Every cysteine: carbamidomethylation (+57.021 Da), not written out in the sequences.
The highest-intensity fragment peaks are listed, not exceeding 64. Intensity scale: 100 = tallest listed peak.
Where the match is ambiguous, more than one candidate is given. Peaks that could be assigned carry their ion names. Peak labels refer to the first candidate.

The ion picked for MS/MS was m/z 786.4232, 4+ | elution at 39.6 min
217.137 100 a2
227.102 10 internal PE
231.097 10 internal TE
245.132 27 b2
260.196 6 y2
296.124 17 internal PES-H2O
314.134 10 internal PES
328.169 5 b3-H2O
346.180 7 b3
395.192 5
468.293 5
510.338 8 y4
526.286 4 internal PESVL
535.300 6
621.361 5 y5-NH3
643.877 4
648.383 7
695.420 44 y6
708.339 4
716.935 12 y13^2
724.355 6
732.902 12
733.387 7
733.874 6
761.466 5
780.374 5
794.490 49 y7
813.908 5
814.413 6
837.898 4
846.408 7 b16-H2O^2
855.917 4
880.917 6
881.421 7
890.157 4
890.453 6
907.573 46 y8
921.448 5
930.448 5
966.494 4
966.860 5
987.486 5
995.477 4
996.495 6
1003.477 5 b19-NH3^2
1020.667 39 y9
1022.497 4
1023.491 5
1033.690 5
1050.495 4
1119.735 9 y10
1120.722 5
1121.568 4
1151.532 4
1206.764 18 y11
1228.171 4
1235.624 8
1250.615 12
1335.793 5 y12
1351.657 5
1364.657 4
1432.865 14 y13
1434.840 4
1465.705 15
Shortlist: {"MITEGGVSINHQQVTNPESVLIVGQHILK picked at isotope +1": "45%", "MITEGGVSIN[Deamidated]HQQVTNPESVLIVGQHILK": "30%", "MITEGGVSINHQQVTN[Deamidated]PESVLIVGQHILK": "5%"}
Observed mass: 3141.664 Da (M+1 peak)

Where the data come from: Sample origin: Homo sapiens. Fragmentation type: HCD.